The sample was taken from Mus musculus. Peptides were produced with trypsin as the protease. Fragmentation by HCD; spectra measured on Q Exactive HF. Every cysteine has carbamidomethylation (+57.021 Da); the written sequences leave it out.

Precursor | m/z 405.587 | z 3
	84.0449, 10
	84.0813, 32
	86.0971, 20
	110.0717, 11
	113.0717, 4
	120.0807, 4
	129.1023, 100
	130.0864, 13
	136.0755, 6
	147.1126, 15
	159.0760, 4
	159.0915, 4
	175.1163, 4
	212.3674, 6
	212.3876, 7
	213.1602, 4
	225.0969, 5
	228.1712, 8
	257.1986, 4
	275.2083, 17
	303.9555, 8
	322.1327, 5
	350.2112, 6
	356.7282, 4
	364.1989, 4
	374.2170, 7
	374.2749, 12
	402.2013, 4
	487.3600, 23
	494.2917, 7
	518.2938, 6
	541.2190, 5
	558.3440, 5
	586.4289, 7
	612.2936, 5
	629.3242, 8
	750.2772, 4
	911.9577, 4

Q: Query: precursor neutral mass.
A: Using (m/z − 1.00728) × 3, the mass is 1213.739 Da.

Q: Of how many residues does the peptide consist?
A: Residue count: 11.

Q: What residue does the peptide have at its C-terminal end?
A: K, lysine.

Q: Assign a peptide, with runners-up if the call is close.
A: VKGTDQVLVKK (very high, 99%)

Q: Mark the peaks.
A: 84.0449 [imm(Q-NH3)]; 84.0813 [imm(K-NH3)]; 86.0971 [imm(L/I)]; 129.1023 [y1-H2O]; 130.0864 [y1-NH3]; 147.1126 [y1]; 228.1712 [b2]; 257.1986 [a3]; 275.2083 [y2]; 374.2749 [y3]; 402.2013 [internal KGTD]; 487.3600 [y4]; 494.2917 [y9^2+]; 558.3440 [y10^2+]; 586.4289 [y5]; 612.2936 [b6-NH3]; 629.3242 [b6]

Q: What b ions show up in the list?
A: b2 and b6.

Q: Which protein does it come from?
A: Titin (Ttn, A2ASS6), residues 33073 to 33083.